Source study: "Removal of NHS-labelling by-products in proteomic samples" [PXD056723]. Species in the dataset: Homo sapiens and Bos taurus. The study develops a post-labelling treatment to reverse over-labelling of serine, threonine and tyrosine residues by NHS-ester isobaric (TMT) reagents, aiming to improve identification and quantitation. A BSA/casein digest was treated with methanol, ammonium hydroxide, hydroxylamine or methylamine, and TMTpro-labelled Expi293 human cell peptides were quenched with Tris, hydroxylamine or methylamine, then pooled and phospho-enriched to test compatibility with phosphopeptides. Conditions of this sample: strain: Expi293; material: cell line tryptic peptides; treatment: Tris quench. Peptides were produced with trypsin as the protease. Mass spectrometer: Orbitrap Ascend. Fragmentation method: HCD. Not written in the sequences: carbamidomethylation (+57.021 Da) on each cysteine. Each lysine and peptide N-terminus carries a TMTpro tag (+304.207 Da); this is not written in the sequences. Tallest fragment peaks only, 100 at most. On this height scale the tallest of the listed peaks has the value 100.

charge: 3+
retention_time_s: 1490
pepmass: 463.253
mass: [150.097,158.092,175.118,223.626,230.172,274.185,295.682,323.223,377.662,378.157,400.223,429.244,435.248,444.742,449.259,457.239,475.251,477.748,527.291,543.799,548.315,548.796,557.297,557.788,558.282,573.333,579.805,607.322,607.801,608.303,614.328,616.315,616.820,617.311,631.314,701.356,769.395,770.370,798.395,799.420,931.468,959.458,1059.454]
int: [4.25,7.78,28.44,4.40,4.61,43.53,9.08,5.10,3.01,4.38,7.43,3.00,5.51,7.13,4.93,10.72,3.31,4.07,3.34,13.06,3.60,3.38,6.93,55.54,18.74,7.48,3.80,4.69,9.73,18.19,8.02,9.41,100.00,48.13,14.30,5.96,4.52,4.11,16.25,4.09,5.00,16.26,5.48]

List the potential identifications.
  ERPSGGPEVR: firm, 99%

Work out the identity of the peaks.
y1-NH3 158.092, y1 175.118, y2 274.185, b2(2+) 295.682, b6(2+) 444.742, y9(2+) 477.748, b8-H2O(2+) 548.796, y5 557.297, b8(2+) 557.788, b2-NH3 573.333, b9(2+) 607.322, y6 614.328, y7 701.356, y8 798.395

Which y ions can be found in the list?
y1, y2, y5, y6, y7, y8 and y9.

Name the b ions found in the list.
b2, b6, b8 and b9.

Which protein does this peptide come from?
Folylpolyglutamate synthase, mitochondrial (FPGS, Q05932, Homo sapiens), residues 400 to 409.